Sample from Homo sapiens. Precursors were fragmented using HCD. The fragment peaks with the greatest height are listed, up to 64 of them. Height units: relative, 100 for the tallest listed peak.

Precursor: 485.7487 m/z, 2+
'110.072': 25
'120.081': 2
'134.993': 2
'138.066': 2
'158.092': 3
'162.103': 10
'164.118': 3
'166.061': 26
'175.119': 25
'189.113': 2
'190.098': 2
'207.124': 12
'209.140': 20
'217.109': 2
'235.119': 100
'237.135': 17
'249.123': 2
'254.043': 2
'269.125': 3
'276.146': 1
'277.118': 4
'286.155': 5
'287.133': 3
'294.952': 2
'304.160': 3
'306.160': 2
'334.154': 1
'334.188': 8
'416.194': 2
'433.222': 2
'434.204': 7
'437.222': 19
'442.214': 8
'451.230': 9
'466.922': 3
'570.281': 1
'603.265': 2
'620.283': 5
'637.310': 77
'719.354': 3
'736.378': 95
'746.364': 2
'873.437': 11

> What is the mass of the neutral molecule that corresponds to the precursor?
Applying (m/z − 1.00728) × 2 yields 969.483 Da.

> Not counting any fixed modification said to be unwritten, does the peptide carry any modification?
None to report.

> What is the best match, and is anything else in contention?
PHVWFER
Confidence: very strong

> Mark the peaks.
110.072 is Imm-H, 120.081 is Imm-F, 158.092 is y1-NH3+, 175.119 is y1+, 207.124 is a2+, 209.140 is int HV-CO, 217.109 is b2-H2O+, 235.119 is b2+, 237.135 is int HV, 249.123 is int FE-CO, 277.118 is int FE, 286.155 is y2-H2O+, 287.133 is y2-NH3+, 304.160 is y2+, 306.160 is int WF-CO, 334.154 is int WF, 334.188 is b3+, 433.222 is y3-H2O+, 434.204 is y3-NH3+, 437.222 is y6++, 451.230 is y3+, 570.281 is int HVWF, 620.283 is y4-NH3+, 637.310 is y4+, 719.354 is y5-NH3+, 736.378 is y5+, 873.437 is y6+

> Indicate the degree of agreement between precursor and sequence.
With a calculated m/z of 485.7483, the error comes to +0.8 ppm.